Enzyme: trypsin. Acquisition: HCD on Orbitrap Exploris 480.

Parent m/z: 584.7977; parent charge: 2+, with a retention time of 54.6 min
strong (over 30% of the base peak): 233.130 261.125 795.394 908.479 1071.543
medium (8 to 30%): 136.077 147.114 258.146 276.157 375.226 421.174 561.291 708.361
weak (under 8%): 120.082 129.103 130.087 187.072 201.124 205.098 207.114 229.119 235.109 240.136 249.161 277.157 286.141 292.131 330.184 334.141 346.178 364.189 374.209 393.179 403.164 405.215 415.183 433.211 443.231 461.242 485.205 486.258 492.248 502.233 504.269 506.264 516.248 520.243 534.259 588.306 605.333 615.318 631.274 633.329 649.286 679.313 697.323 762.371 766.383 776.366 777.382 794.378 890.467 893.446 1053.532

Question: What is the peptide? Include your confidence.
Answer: PYLSFGEVEK
Match confidence: 99%

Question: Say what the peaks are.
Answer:
- 147.114: y1
- 276.157: y2
- 375.226: y3
- 504.269: y4
- 561.291: y5
- 708.361: y6
- 795.394: y7
- 908.479: y8
- 1071.543: y9
- 261.125: b2
- 374.209: b3
- 461.242: b4
- 794.378: b7
- 893.446: b8
- 129.103: y1-H2O
- 130.087: y1-NH3
- 258.146: y2-H2O
- 486.258: y4-H2O
- 777.382: y7-H2O
- 890.467: y8-H2O
- 1053.532: y9-H2O
- 443.231: b4-H2O
- 776.366: b7-H2O
- 233.130: a2
- 766.383: a7
- 187.072: int. GE
- 201.124: int. LS
- 205.098: int. FG
- 207.114: int. SF-CO
- 229.119: int. EV
- 235.109: int. SF
- 249.161: int. YL-CO
- 277.157: int. YL
- 286.141: int. GEV
- 292.131: int. SFG
- 334.141: int. FGE
- 346.178: int. YLS-H2O
- 364.189: int. YLS
- 405.215: int. LSFG
- 415.183: int. GEVE
- 421.174: int. SFGE
- 433.211: int. FGEV
- 120.082: imm. F
- 136.077: imm. Y

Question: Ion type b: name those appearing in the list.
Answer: b2, b3, b4, b7 and b8.

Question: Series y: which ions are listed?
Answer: y1, y2, y3, y4, y5, y6, y7, y8 and y9.